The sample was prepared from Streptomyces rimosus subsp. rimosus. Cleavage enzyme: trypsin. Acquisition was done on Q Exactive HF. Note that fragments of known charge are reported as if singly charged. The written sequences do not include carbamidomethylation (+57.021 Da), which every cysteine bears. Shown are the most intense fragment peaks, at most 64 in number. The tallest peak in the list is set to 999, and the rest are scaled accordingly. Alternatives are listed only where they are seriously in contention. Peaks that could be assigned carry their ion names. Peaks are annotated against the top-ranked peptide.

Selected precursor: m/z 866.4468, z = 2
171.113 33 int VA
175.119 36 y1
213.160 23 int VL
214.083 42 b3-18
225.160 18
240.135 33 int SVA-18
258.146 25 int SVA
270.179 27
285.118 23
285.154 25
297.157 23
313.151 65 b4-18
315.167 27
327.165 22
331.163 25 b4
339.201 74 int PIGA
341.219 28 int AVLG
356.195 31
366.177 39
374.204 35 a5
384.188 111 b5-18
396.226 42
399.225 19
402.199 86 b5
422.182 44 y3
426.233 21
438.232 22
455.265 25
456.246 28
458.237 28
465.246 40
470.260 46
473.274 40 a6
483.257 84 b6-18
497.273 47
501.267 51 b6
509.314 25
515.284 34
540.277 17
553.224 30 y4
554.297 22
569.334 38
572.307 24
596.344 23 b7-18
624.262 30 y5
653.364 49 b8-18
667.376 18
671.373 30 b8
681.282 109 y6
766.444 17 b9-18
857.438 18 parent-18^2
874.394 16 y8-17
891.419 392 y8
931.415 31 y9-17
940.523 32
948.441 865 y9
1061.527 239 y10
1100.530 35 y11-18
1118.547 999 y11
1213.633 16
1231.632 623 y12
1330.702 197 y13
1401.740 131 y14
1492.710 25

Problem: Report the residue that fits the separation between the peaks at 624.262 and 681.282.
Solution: Peak-to-peak difference 57.020; matches glycine (G), residue mass 57.021.

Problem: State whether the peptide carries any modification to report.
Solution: No, none.

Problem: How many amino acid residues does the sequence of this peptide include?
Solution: It contains 18 residues.

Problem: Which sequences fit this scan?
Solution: GSSVAVLGLGPIGAMSCR, secure